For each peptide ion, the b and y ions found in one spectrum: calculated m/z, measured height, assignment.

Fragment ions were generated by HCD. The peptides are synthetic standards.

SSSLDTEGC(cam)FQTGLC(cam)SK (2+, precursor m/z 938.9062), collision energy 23
147.1128 60 = y(1)
175.0713 20 = b(2)
234.1448 170 = y(2)
262.1034 80 = b(3)
375.1874 60 = b(4)
394.1755 410 = y(3)
490.2144 210 = b(5)
507.2596 70 = y(4)
564.2810 370 = y(5)
591.2620 80 = b(6)
665.3287 470 = y(6)
694.3027 70 = y(12)^2
720.3046 170 = b(7)
751.8162 60 = y(13)^2
777.3261 50 = b(8)
793.3873 250 = y(7)
808.3582 160 = y(14)^2
851.8742 250 = y(15)^2
937.3568 90 = b(9)
940.4557 370 = y(8)
1084.4252 70 = b(10)
1100.4863 220 = y(9)
1157.5078 999 = y(10)
1212.4838 140 = b(11)
1286.5504 410 = y(11)
1313.5314 120 = b(12)
1370.5529 50 = b(13)
1387.5980 420 = y(12)
1483.6370 120 = b(14)
1502.6250 460 = y(13)
1615.7091 20 = y(14)
1643.6676 50 = b(15)

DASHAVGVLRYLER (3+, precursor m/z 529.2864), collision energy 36
175.1190 170 = y(1)
187.0713 100 = b(2)
304.1616 10 = y(2)
411.1623 50 = b(4)
417.2456 30 = y(3)
474.7849 10 = y(7)^2
482.1994 50 = b(5)
503.2956 140 = y(8)^2
552.8298 380 = y(9)^2
580.3090 80 = y(4)
588.3484 999 = y(10)^2
638.2892 20 = b(7)
656.8779 230 = y(11)^2
700.3939 220 = y(12)^2
737.3577 10 = b(8)
849.4941 10 = y(6)

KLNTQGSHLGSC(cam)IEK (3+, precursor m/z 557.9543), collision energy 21
147.1128 130 = y(1)
242.1863 50 = b(2)
276.1554 50 = y(2)
403.7075 80 = y(7)^2
433.7276 529 = b(8)^2
472.2369 130 = y(8)^2
490.2696 460 = b(9)^2
518.7803 50 = b(10)^2
544.2637 50 = y(10)^2
549.2701 130 = y(4)
608.2930 50 = y(11)^2
642.3117 100 = b(12)^2
658.8168 70 = y(12)^2
693.3236 509 = y(6)
698.8537 130 = b(13)^2
715.8383 480 = y(13)^2
729.3890 60 = b(7)
763.3750 400 = b(14)^2
772.3803 999 = y(14)^2
806.4077 270 = y(7)
866.4479 60 = b(8)

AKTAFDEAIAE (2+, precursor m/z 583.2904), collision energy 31
148.0604 699 = y(1)
200.1394 50 = b(2)
219.0975 999 = y(2)
301.1870 20 = b(3)
332.1816 30 = y(3)
372.2242 40 = b(4)
382.1847 20 = b(7)^2
417.7032 40 = b(8)^2
519.2925 50 = b(5)
634.3195 60 = b(6)
647.2883 20 = y(6)
763.3621 100 = b(7)
834.3992 529 = b(8)
947.4833 370 = b(9)
1018.5204 90 = b(10)

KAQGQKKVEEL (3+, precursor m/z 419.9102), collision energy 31
132.1019 999 = y(1)
200.1394 87 = b(2)
261.1445 43 = y(2)
328.1979 98 = b(3)
385.2194 141 = b(4)
390.1871 22 = y(3)
434.7718 109 = b(8)^2
465.7664 43 = y(8)^2
499.2931 282 = b(9)^2
513.2780 130 = b(5)
529.7957 54 = y(9)^2
563.8144 532 = b(10)^2
565.3142 423 = y(10)^2
617.3505 87 = y(5)
641.3729 119 = b(6)
745.4454 65 = y(6)
769.4679 54 = b(7)
868.5363 22 = b(8)
930.5255 43 = y(8)